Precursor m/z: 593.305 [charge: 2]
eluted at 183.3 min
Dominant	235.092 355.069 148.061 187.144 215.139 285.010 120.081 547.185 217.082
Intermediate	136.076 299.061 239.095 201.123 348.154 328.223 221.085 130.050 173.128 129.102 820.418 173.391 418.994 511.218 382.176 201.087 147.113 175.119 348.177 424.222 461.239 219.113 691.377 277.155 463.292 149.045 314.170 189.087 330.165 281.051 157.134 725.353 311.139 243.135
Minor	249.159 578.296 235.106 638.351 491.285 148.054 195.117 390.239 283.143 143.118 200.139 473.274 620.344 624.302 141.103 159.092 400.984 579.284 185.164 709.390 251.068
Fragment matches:
148.061 → y1 +E
235.092 → y2 +S
348.177 → y3 +I
215.139 → b2 +TL
328.223 → b3 +L
491.285 → b4 +Y
638.351 → b5 +F
709.390 → b6 +A
130.050 → y1-18
217.082 → y2-18
330.165 → y3-18
473.274 → b4-18
620.344 → b5-18
691.377 → b6-18
820.418 → b7-18
187.144 → a2
463.292 → a4
173.128 → IS-28 internal
201.087 → AE internal
201.123 → IS internal
219.113 → FA internal
243.135 → EI internal
249.159 → LY-28 internal
277.155 → LY internal
283.143 → YF-28 internal
311.139 → YF internal
314.170 → AEI internal
348.154 → FAE internal
382.176 → YFA internal
390.239 → LLY internal
424.222 → LYF internal
461.239 → FAEI internal
511.218 → YFAE internal
120.081 → imm(F)
136.076 → imm(Y)
Proposed peptides:
1. TLLYFAEISE	confident
Chemical formula: C56H84N10O18
Matched intensity: 61%
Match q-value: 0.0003
Measured neutral mass: 1184.595 Da
Stretches of unproven order: T1-L2

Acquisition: Sample conditions: organism: human gut microbiota; material: fecal microbes (stool). Protease: trypsin. Tandem mass spectra were obtained on Orbitrap Fusion by means of HCD fragmentation.